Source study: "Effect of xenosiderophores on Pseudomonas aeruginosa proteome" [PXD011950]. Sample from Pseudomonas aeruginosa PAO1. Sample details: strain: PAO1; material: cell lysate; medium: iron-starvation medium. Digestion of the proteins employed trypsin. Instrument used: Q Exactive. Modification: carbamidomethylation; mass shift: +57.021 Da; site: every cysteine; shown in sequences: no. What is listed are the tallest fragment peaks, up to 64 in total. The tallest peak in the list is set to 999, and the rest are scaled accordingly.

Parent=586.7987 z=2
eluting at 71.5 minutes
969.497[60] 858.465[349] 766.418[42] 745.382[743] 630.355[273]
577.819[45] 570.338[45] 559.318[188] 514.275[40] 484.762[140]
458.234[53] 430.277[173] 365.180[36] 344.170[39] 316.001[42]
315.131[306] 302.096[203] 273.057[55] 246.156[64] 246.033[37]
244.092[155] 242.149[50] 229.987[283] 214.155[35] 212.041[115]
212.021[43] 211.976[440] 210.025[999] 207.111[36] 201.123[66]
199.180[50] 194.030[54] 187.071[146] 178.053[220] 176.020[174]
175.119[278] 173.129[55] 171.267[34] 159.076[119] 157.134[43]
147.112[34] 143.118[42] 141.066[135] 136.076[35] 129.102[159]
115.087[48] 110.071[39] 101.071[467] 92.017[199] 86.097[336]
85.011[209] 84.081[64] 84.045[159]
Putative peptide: ADQLDAEALAR, 99%
Mods: none
Precursor mass error: -0.4 ppm
Share of listed intensity explained: 46%
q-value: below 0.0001
Protein's organism: Pseudomonas aeruginosa
Matched peaks:
y7	745.382
Imm-Q	101.071
y8	858.465
Imm-L/I	86.097
b3	315.131
y1	175.119
y6	630.355
y5	559.318
y4	430.277
Imm-E-H2O	84.045
b2	187.071
y9-H2O^2+	484.762
a2	159.076
y2	246.156
y9-NH3	969.497